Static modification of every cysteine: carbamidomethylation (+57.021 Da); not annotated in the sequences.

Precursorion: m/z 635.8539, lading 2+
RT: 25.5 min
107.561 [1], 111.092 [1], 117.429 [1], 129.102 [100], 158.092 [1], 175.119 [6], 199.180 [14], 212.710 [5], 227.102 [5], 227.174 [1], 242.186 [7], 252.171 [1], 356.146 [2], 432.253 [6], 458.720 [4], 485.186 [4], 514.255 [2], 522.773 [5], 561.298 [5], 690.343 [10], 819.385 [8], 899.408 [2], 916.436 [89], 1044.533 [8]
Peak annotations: y1 +R 175.12 | y4 +VSA 432.25 | y5 +E 561.30 | y6 +E 690.34 | y7 +E 819.39 | y8 +P 916.44 | y8^2 458.72 | y9 +K 1044.53 | y9^2 522.77 | b2 +LL 227.17 | y1-NH3 158.09 | y8-NH3 899.41 | y9-NH3^2 514.26 | a2 199.18 | int(PE) 227.10 | int(LK) 242.19 | int(PEE) 356.15 | int(PEEE) 485.19
Possible identities:
1. LLKPEEEVSAR - 99%
Mods: none
Explained intensity: 62%
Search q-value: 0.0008
Observed mass: 1269.693 Da

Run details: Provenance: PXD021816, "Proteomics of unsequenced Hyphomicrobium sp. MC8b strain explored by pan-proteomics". Sample organism: Hyphomicrobium sp. MC8b. Recorded for this sample: strain: MC8b; material: cells; medium: mineral minimal medium; time: exponential phase; genome: PRJEB40967. The protease here was trypsin. For these measurements the instrument was Q Exactive HF.